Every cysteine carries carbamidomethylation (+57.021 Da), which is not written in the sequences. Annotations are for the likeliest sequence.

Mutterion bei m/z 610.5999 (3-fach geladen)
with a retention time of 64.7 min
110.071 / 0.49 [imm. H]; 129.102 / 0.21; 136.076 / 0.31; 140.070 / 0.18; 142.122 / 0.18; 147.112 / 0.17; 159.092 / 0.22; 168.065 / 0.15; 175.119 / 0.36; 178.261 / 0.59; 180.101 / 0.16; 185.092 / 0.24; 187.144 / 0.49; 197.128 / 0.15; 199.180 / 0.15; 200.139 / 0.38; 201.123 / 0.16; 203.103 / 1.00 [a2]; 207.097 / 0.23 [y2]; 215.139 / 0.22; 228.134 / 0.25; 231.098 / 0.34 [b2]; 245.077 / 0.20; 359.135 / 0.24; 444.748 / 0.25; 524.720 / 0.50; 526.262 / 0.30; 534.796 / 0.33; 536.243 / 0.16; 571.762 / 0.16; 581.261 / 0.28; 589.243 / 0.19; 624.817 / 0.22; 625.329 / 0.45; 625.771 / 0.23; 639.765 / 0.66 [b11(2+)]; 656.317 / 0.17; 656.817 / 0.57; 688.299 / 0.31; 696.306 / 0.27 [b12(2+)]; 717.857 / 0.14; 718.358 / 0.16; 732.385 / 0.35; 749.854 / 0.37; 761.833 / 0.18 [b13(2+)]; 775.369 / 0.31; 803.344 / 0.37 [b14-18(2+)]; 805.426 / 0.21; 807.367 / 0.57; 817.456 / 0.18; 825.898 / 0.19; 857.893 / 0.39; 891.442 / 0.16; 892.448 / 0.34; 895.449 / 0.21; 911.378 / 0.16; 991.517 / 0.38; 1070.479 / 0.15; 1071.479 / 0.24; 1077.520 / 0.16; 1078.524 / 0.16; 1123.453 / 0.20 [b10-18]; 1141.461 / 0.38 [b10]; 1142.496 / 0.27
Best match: TEDEIHEDTAHLMTTS
Assignment confidence: moderate, 80%
Neutral mass: 1828.778 Da

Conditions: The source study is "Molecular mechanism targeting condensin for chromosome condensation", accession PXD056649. The sample originates from Saccharomyces cerevisiae. Conditions of this sample: material: recombinant full-length Sgo1 with condensin holo-complex; treatment: BS3 crosslinking; extract: gel band, GluC then trypsin digest. Digestion of the proteins employed trypsin. Instrument used: Orbitrap Fusion Lumos.